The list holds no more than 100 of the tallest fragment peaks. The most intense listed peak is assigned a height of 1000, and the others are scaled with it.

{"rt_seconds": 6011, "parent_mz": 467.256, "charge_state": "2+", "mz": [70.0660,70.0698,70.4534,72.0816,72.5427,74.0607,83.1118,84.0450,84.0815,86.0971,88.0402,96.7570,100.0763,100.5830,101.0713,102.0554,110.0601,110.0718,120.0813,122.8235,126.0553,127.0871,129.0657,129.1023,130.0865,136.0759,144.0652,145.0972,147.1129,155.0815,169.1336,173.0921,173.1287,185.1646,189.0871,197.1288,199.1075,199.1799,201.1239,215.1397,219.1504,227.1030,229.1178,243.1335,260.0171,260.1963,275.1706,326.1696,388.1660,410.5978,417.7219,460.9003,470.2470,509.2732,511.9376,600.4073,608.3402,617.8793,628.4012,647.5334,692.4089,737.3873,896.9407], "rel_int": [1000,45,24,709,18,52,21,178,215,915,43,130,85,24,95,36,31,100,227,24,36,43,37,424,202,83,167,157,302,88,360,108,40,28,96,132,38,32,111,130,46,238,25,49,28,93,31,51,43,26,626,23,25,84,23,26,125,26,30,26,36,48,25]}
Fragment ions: y(1) +K (147.1129), y(2) +Q (275.1706), y(4) +SF (509.2732), y(5) +V (608.3402), y(6) +E (737.3873), y(7)^2 +P (417.7219), b(2) +VP (197.1288), b(3) +E (326.1696), y(1)-H2O (129.1023), y(1)-NH3 (130.0865), a(2) (169.1336), internal PE-CO (199.1075), internal EV-CO (201.1239), internal PE (227.1030), internal EV (229.1178), P immonium (70.0660), V immonium (72.0816), E-H2O immonium (84.0450), K-NH3 immonium (84.0815), Q immonium (101.0713), E immonium (102.0554), F immonium (120.0813)
Proposed peptides:
1. VPEVSFQK: very strong
Theoretical neutral mass: 932.4967 Da; Bond coverage: 6 of 7; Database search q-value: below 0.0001; Protein: Methyltransferase domain-containing protein (TRIADDRAFT_56139, B3RXA4); Location: 188-195; Observed mass: 932.497 Da; Order taken from the database: S5-F6

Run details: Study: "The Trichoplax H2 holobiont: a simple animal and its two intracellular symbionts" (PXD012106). The specimen is from Trichoplax sp. H2. The sample: material: whole animals. Proteolytic enzyme: trypsin. Fragmentation by HCD; spectra measured on Q Exactive.